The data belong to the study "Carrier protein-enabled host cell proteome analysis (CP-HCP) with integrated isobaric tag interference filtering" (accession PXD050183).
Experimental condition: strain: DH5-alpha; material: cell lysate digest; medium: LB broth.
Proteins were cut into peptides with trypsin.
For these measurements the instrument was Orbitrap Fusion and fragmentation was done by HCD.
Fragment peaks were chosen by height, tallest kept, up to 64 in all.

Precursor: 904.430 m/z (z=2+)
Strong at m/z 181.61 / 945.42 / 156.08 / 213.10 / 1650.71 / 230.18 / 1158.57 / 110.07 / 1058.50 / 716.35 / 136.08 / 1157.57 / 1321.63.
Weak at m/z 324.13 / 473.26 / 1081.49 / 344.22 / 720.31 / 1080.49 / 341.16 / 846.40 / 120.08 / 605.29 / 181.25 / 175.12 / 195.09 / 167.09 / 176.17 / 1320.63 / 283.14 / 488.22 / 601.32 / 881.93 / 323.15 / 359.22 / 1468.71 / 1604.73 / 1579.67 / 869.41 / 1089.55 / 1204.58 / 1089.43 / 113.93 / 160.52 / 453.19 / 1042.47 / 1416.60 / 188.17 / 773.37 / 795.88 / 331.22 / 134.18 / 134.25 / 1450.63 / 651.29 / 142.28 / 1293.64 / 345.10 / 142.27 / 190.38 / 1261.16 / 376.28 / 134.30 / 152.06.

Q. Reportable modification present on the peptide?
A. Yes, list a TMT 6/10/11-plex tag on the N-terminus.

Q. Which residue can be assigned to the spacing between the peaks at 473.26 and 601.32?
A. That is a gap of 128.06, so it matches glutamine (Q) (residue mass 128.06).

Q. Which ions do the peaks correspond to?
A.
mz,ion
156.08,y1
213.10,y2
341.16,y3
488.22,y4
651.29,y5
344.22,b1
473.26,b2
601.32,b3
716.35,b4
773.37,b5
945.42,b7
1058.50,b8
1157.57,b9
1320.63,b10
195.09,y2-H2O
323.15,y3-H2O
324.13,y3-NH3
846.40,y7-NH3
110.07,imm. H
120.08,imm. F
136.08,imm. Y

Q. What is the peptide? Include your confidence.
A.
- [TMT6plex]-NEQDGGDLVYFQGH, probability 99%